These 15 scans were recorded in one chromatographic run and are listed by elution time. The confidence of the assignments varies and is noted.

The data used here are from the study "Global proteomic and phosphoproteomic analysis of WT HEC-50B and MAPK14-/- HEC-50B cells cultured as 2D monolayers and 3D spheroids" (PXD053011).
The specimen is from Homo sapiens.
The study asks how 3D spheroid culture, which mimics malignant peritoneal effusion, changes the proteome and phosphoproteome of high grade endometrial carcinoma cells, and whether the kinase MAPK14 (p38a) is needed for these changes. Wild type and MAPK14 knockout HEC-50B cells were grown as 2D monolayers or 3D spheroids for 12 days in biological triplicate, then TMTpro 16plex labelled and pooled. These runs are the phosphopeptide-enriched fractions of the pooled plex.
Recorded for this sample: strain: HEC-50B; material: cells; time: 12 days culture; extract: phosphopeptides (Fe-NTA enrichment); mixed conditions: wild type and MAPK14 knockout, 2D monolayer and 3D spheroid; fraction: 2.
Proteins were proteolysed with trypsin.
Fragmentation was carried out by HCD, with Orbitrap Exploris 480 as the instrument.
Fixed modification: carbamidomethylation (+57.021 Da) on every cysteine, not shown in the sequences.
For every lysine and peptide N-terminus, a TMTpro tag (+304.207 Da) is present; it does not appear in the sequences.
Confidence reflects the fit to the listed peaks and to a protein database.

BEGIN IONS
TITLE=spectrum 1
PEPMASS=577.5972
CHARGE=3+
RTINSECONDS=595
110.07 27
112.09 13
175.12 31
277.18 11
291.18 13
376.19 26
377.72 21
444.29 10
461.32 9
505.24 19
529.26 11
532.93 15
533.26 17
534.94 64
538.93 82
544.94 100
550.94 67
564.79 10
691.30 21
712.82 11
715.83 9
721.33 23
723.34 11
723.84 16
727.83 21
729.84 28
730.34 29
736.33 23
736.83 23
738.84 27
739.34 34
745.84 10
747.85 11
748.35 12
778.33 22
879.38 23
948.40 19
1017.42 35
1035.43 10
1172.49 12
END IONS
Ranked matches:
1. RHSS[+79.9663]TSGEESNR	95%
2. RHS[+79.9663]STSGEESNR	5%
Same sequence; the site is what is uncertain.
PTMs: phosphorylation on S4 | Backbone bonds with an ion: 7 of 11 | Protein match: La-related protein 1B (LARP1B, Q659C4)
Ion assignments, assuming the first:
  175.12 y1 +R
  376.19 y3 +SN
  505.24 y4 +E
  691.30 y6 +GE
  778.33 y7 +S
  879.38 y8 +T
  461.32 b1 +R
  948.40 y9-H3PO4
  1035.43 y10-H3PO4
  1172.49 y11-H3PO4
  291.18 b2-NH3++
  377.72 b4-H3PO4++
  564.79 b8-H3PO4++
  729.84 b11-H3PO4++
  544.94 parent-H3PO4+++
  110.07 Imm-H
  112.09 Imm-R-NH3
  730.34 b11-H3PO4++ iso1

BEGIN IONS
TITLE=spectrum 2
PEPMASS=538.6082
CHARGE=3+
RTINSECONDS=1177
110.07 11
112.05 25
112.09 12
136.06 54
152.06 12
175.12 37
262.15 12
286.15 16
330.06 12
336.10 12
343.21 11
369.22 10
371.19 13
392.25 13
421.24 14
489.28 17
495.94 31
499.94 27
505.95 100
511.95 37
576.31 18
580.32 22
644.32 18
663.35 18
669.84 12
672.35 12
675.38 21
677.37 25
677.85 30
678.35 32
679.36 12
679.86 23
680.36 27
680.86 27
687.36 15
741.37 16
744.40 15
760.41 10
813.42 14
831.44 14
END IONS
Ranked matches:
1. SHRSS[+79.9663]VSSVGAR	90%
2. SHRS[+79.9663]SVSSVGAR	10%
Same sequence; the site is what is uncertain.
PTMs: phosphorylation on S5 | Backbone bonds with an ion: 6 of 11
Ion assignments, assuming the first:
  175.12 y1 +R
  489.28 y5
  576.31 y6 +S
  675.38 y7 +V
  392.25 b1 +S
  343.21 b3++ +HR
  286.15 y3-NH3
  744.40 y8-H3PO4
  831.44 y9-H3PO4
  421.24 b5-H3PO4++
  505.95 parent-H3PO4+++
  110.07 Imm-H
  112.09 Imm-R-NH3

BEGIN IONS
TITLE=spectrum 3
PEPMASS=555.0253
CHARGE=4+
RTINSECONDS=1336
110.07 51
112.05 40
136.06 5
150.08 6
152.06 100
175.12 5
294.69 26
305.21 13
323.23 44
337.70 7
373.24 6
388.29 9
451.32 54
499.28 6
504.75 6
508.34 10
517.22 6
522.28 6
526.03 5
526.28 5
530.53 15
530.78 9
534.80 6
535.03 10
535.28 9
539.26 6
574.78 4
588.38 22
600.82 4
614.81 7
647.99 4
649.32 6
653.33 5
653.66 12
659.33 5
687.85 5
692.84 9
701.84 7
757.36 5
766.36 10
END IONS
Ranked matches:
1. SRGS[+79.9663]VHSACSSEHK	55%
2. S[+79.9663]RGSVHSACSSEHK	40%
Same sequence; the site is what is uncertain.
Protein match: Trafficking protein particle complex subunit 10 (TRAPPC10, P48553)
Ion assignments, assuming the first:
  451.32 y1 +K
  588.38 y2 +H
  294.69 y2++
  504.75 b6++
  337.70 b4-H3PO4++
  499.28 b7-H3PO4++
  539.26 b7-H2O++
  534.80 b8-H3PO4++
  574.78 b8-H2O++
  614.81 b9-H3PO4++
  701.84 b11-H3PO4++
  766.36 b12-H3PO4++
  530.53 parent-H3PO4++++
  110.07 Imm-H
  305.21 whole tag
  530.78 parent-H3PO4++++ iso1

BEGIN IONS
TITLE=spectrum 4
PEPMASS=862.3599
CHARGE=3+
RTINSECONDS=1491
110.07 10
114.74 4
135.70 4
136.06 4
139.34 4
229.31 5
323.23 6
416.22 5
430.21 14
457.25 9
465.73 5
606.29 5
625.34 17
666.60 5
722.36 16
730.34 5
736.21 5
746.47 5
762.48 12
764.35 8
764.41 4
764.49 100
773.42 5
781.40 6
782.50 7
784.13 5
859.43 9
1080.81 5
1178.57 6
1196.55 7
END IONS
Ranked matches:
1. TSGGDHAPDS[+79.9663]PSGENS[+79.9663]PAPQGR	80%
2. TSGGDHAPDS[+79.9663]PS[+79.9663]GENSPAPQGR	10%
Same sequence; the site is what is uncertain.
Protein match: Structure-specific endonuclease subunit MUS81 (MUS81, Q96NY9)
Ion assignments, assuming the first:
  457.25 y4
  625.34 y6 +PA
  722.36 b5
  859.43 b6 +H
  430.21 b6++
  465.73 b7++ +A
  606.29 b10-H3PO4++
  110.07 Imm-H

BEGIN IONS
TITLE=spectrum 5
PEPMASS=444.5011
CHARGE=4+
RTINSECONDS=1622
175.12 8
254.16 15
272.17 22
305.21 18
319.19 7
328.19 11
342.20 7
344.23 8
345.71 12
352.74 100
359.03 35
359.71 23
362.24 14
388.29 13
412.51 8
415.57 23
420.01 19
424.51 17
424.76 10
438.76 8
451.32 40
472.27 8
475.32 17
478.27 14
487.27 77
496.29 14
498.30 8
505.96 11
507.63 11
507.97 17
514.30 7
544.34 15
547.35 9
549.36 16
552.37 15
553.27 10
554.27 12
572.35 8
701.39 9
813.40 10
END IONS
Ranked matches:
1. RQEVSS[+79.9663]PRK	85%
2. anything else	15%
PTMs: phosphorylation on S6 | Backbone bonds with an ion: 3 of 8 | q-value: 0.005 | Protein match: TRAF family member-associated NF-kappa-B activator (TANK, Q92844)
Ion assignments:
  451.32 y1 +K
  352.74 y3++ +PR
  359.71 b3++ +RQE
  344.23 y3-NH3++
  572.35 b2-NH3
  701.39 b3-NH3
  487.27 b6-H3PO4++
  420.01 parent-H3PO4++++
  254.16 int(PR)
  305.21 whole tag

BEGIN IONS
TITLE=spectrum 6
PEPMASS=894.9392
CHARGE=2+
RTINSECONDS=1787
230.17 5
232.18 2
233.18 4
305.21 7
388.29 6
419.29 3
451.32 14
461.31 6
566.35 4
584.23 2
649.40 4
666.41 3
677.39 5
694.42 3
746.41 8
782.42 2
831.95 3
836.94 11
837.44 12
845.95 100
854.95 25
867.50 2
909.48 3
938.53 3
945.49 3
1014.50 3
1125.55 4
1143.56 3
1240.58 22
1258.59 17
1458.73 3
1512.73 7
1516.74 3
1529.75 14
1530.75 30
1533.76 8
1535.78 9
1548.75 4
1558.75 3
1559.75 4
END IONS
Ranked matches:
1. RSES[+79.9663]YSEDK	98%
PTMs: phosphorylation on S4 | Backbone bonds with an ion: 6 of 8 | Protein match: Biorientation of chromosomes in cell division protein 1-like 1 (BOD1L1, Q8NFC6)
Ion assignments:
  451.32 y1 +K
  566.35 y2 +D
  782.42 y4 +SE
  945.49 y5 +Y
  461.31 b1 +R
  677.39 b3 +SE
  1014.50 y6-H3PO4
  1143.56 y7-H3PO4
  746.41 b4-H3PO4
  909.48 b5-H3PO4
  1125.55 b7-H3PO4
  1240.58 b8-H3PO4
  649.40 a3
  845.95 parent-H3PO4++
  305.21 whole tag

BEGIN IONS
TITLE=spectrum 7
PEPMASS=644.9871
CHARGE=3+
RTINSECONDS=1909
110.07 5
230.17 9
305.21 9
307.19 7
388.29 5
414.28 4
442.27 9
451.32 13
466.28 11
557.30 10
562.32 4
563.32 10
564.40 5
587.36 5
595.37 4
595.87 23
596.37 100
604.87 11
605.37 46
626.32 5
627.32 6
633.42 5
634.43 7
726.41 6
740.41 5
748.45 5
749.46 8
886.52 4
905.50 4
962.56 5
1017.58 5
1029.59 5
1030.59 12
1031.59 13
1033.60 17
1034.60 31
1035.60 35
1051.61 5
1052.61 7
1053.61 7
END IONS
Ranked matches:
1. TSS[+79.9663]PPSSPQHSPALR	25%
2. TS[+79.9663]SPPSSPQHSPALR	10%
3. TSSPPSS[+79.9663]PQHSPALR	10%
4. anything else	55%
Same sequence; the site is what is uncertain.
Ion assignments, assuming the first:
  905.50 y8
  562.32 b3-H3PO4
  110.07 Imm-H
  305.21 whole tag

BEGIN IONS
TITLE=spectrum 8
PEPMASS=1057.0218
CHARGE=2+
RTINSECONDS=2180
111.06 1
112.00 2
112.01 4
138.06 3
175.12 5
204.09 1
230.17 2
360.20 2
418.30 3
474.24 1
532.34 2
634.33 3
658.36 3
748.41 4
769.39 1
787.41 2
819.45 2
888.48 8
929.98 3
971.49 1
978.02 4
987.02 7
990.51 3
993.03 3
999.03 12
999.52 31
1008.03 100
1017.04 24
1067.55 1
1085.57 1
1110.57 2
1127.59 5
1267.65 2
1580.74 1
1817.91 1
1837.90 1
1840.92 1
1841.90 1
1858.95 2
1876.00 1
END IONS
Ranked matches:
1. LNSEAS[+79.9663]PSREAINGQR	99%
PTMs: phosphorylation on S6 | Backbone bonds with an ion: 10 of 15 | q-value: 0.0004 | Protein match: Chromatin assembly factor 1 subunit A (CHAF1A, Q13111)
Ion assignments:
  175.12 y1 +R
  360.20 y3 +GQ
  474.24 y4 +N
  658.36 y6 +AI
  787.41 y7 +E
  1127.59 y10 +PSR
  418.30 b1 +L
  532.34 b2 +N
  748.41 b4 +SE
  819.45 b5 +A
  769.39 y7-H2O
  1110.57 y10-NH3
  1267.65 y12-H3PO4
  634.33 y12-H3PO4++
  888.48 b6-H3PO4
  1008.03 parent-H3PO4++

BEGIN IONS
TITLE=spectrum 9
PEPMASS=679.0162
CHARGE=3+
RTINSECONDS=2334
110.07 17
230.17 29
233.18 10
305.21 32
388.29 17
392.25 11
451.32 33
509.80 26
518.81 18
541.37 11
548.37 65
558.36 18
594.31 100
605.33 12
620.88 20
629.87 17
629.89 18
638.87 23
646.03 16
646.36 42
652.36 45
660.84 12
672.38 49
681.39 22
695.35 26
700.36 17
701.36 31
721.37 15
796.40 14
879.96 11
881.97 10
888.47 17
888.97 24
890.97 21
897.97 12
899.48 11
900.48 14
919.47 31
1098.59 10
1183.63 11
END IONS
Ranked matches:
1. SSDPLDSGTRS[+79.9663]PK	95%
PTMs: phosphorylation on S11 | Backbone bonds with an ion: 6 of 12 | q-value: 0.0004 | Protein match: Synaptojanin-2 (SYNJ2, O15056)
Ion assignments:
  451.32 y1 +K
  548.37 y2 +P
  721.37 y10++
  392.25 b1 +S
  594.31 b3 +SD
  919.47 b6 +PLD
  660.84 b10++
  509.80 y7-H3PO4++
  672.38 y10-H3PO4++
  695.35 b11-H3PO4++
  646.36 parent-H3PO4+++
  305.21 whole tag

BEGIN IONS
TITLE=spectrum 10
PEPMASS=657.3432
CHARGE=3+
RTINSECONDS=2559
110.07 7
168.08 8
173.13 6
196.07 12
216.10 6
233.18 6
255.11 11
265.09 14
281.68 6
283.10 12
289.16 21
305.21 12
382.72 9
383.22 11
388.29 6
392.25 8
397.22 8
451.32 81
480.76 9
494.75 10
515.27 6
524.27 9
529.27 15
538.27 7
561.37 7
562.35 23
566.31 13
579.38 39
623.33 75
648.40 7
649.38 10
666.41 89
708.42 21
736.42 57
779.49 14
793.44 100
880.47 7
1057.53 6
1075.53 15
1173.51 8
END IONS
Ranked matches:
1. SSSGLGSS[+79.9663]GSLSQK	75%
2. SSSGLGSSGS[+79.9663]LSQK	20%
Same sequence; the site is what is uncertain.
Protein match: Mediator of RNA polymerase II transcription subunit 1 (MED1, Q15648)
Ion assignments, assuming the first:
  451.32 y1 +K
  579.38 y2 +Q
  666.41 y3 +S
  779.49 y4 +L
  392.25 b1 +S
  566.31 b3 +SS
  623.33 b4 +G
  736.42 b5 +L
  793.44 b6 +G
  880.47 b7 +S
  561.37 y2-H2O
  562.35 y2-NH3
  281.68 y2-NH3++
  648.40 y3-H2O
  649.38 y3-NH3
  1173.51 b10-H2O
  708.42 a5
  216.10 int(SQ)
  305.21 whole tag

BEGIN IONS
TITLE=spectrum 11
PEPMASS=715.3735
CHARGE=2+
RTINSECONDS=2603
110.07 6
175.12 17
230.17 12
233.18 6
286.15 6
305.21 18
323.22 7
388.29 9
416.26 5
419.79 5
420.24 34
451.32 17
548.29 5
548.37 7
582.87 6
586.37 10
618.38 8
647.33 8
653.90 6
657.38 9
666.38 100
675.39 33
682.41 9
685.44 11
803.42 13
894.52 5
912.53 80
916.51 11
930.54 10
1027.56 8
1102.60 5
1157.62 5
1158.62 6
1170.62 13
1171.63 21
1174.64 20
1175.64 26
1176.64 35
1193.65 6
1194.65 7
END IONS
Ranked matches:
1. DSLS[+79.9663]QVLQR	70%
2. DS[+79.9663]LSQVLQR	15%
Same sequence; the site is what is uncertain.
Protein match: Biogenesis of lysosome-related organelles complex 1 subunit 5 (BLOC1S5, Q8TDH9)
Ion assignments, assuming the first:
  175.12 y1 +R
  416.26 y3 +LQ
  420.24 b1 +D
  286.15 y2-NH3
  912.53 y8-H3PO4
  916.51 b6-H3PO4
  666.38 parent-H3PO4++
  305.21 whole tag

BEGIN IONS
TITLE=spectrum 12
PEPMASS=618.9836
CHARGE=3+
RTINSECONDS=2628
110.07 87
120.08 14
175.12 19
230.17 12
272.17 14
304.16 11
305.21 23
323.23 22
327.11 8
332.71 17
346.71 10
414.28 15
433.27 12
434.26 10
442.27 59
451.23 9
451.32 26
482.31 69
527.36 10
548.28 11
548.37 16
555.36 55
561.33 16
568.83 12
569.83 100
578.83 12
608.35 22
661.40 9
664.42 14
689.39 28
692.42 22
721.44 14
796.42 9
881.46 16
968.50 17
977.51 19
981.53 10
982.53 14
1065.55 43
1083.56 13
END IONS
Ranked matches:
1. HLHPSCLGS[+79.9663]PPLR	99%
PTMs: phosphorylation on S9 | Backbone bonds with an ion: 5 of 12 | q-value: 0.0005 | Protein match: Growth factor receptor-bound protein 7 (GRB7, Q14451)
Ion assignments:
  175.12 y1 +R
  482.31 y4 +PPL
  442.27 b1 +H
  555.36 b2 +L
  692.42 b3 +H
  346.71 b3++
  608.35 y6-H3PO4
  721.44 y7-H3PO4
  881.46 y8-H3PO4
  968.50 y9-H3PO4
  1065.55 y10-H3PO4
  414.28 a1
  527.36 a2
  664.42 a3
  110.07 Imm-H
  305.21 whole tag

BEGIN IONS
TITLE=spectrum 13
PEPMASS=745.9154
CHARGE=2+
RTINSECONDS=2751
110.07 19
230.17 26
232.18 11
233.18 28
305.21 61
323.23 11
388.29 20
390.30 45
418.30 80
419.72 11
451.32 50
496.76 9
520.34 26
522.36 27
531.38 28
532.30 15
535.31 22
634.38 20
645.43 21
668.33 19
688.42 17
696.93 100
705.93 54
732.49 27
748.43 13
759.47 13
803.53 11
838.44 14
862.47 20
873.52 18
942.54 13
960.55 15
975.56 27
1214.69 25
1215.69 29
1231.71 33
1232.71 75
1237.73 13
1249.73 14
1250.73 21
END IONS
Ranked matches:
1. ILNNNS[+79.9663]K	99%
PTMs: phosphorylation on S6 | Backbone bonds with an ion: 6 of 6 | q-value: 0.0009 | Protein match: 2'-5'-oligoadenylate synthase 2 (OAS2, P29728)
Ion assignments:
  451.32 y1 +K
  418.30 b1 +I
  531.38 b2 +L
  645.43 b3 +N
  759.47 b4 +N
  873.52 b5 +N
  520.34 y2-H3PO4
  634.38 y3-H3PO4
  748.43 y4-H3PO4
  862.47 y5-H3PO4
  975.56 y6-H3PO4
  942.54 b6-H3PO4
  390.30 a1
  696.93 parent-H3PO4++
  305.21 whole tag

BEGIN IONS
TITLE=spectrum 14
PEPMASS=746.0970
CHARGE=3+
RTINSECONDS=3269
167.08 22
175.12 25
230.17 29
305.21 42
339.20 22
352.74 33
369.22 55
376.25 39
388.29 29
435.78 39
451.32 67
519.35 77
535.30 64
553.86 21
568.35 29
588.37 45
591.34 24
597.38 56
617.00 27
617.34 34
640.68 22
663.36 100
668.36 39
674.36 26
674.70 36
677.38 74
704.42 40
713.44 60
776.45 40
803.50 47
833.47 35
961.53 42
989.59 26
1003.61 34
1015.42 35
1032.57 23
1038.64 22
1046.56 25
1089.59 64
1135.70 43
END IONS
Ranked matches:
1. AQSLVISPPAPS[+79.9663]PRK	99%
PTMs: phosphorylation on S12 | Backbone bonds with an ion: 7 of 14 | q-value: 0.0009 | Protein match: Proliferation marker protein Ki-67 (MKI67, P46013)
Ion assignments:
  451.32 y1 +K
  352.74 y3++ +PR
  617.34 y8++
  376.25 b1 +A
  591.34 b3 +QS
  704.42 b4 +L
  803.50 b5 +V
  1003.61 b7 +IS
  435.78 y5-H3PO4++
  1038.64 y7-H3PO4
  1135.70 y8-H3PO4
  568.35 y8-H3PO4++
  713.44 parent-H3PO4+++
  305.21 whole tag

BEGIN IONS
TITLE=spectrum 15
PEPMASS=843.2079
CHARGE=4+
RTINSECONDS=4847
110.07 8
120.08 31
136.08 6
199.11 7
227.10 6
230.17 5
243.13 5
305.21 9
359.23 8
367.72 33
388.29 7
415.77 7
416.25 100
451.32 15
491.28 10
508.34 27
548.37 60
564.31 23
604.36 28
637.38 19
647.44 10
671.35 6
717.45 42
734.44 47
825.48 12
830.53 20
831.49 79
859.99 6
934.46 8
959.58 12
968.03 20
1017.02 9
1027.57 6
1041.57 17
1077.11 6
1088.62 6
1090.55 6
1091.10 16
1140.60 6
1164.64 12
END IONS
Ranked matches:
1. GEILLEEEKS[+79.9663]TDFVFIPPEGK	85%
2. GEILLEEEKST[+79.9663]DFVFIPPEGK	15%
Same sequence; the site is what is uncertain.
PTMs: phosphorylation on S10 | Backbone bonds with an ion: 14 of 20 | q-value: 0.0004 | Protein match: Telomere-associated protein RIF1 (RIF1, Q5UIP0)
Ion assignments, assuming the first:
  451.32 y1 +K
  508.34 y2 +G
  637.38 y3 +E
  734.44 y4 +P
  367.72 y4++
  831.49 y5 +P
  416.25 y5++
  491.28 b2 +GE
  604.36 b3 +I
  717.45 b4 +L
  830.53 b5 +L
  959.58 b6 +E
  1088.62 b7 +E
  825.48 b9++ +EK
  1017.02 b12++ +S[+79.9663]TD
  1090.55 b13++ +F
  859.99 b10-H3PO4++
  968.03 b12-H3PO4++
  1041.57 b13-H3PO4++
  1091.10 b14-H3PO4++
  1164.64 b15-H3PO4++
  199.11 int(PE-CO)
  227.10 int(PE)
  243.13 int(EI)
  120.08 Imm-F
  305.21 whole tag